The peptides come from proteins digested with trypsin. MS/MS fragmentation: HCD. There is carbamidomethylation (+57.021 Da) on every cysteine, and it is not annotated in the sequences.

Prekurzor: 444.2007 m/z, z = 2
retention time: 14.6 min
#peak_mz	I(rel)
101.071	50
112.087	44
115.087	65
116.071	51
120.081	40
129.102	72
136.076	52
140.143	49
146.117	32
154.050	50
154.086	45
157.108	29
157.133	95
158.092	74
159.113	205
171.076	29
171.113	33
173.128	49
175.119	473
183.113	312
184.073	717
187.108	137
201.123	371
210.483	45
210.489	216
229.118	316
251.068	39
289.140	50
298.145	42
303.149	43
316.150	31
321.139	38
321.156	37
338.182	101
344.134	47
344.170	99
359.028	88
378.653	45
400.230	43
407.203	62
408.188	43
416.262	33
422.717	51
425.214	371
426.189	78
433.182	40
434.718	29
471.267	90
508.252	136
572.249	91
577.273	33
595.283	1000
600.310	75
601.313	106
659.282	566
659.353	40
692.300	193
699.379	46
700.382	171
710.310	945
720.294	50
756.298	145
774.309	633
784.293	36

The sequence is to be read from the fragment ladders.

Neutral mass 886.387 Da (precursor m/z 444.2007, 2+).

y ions: C-terminus first, starting mass water plus a proton (19.018):
y1 175.119: +156.101 = R
y2 338.182: +163.063 = Y
y3 425.214: +87.032 = S
y4 572.249: +147.035 = M(+15.99)
y5 659.282: +87.033 = S
y6 774.309: +115.027 = D
Step from the last y ion to MH+: 113.09 = L/I

b series, reading in from the N-terminus, initial value a proton (1.007):
b2 229.118: +228.111 = a gap that could be D + L/I, or E + V, or M + P
b3 316.150: +87.032 = S

Peptide matched to the spectrum: LDSM[Oxidation]SYR, computed mass 886.385 Da. Telling L from I takes more than these masses.

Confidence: very strong
Peak labels: 112.087 [imm. R-NH3] | 136.076 [imm. Y] | 157.108 [y1-H2O] | 158.092 [y1-NH3] | 175.119 [y1] | 201.123 [a2] | 229.118 [b2] | 316.150 [b3] | 321.139 [y5-H2O++] | 321.156 [y2-NH3] | 338.182 [y2] | 378.653 [y6-H2O++] | 407.203 [y3-H2O] | 408.188 [y3-NH3] | 425.214 [y3] | 508.252 [y4-CH4SO] | 572.249 [y4] | 595.283 [y5-CH4SO] | 659.282 [y5] | 710.310 [y6-CH4SO] | 756.298 [y6-H2O] | 774.309 [y6]